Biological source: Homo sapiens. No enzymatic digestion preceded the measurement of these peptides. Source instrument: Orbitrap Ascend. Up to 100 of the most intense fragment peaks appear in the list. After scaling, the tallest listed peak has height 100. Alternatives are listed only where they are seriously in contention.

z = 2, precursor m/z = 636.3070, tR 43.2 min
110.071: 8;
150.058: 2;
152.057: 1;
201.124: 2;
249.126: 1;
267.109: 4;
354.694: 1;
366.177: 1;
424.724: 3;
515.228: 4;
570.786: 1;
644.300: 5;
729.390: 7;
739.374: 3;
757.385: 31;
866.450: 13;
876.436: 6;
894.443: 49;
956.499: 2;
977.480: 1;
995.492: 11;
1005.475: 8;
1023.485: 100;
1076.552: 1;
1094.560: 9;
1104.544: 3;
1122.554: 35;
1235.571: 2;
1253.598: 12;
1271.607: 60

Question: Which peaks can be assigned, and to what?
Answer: 1023.485 -> b9 | 1271.607 -> precursor | 894.443 -> b8 | 1122.554 -> b10 | 757.385 -> b7 | 866.450 -> a8 | 995.492 -> a9 | 1094.560 -> a10 | 110.071 -> imm(H) | 1005.475 -> b9-H2O | 729.390 -> a7 | 876.436 -> b8-H2O | 644.300 -> b6 | 515.228 -> y4 | 267.109 -> HE internal | 1104.544 -> b10-H2O | 739.374 -> b7-H2O | 150.058 -> y1 | 956.499 -> y8 | 249.126 -> y2 | 366.177 -> HEV internal

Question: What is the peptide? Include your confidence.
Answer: EADRTAIHEVM
Certainty: high, 99%

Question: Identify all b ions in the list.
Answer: b6, b7, b8, b9 and b10.

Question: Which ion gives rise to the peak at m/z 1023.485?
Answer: Identity of m/z 1023.485: b9 - the first 9 residues (EADRTAIHE), charge 1+.

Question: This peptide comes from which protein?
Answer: DNA replication licensing factor MCM7 (MCM7, P33993), residues 452 to 462.

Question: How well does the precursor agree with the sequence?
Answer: Expected m/z 636.3061; deviation +1.5 ppm.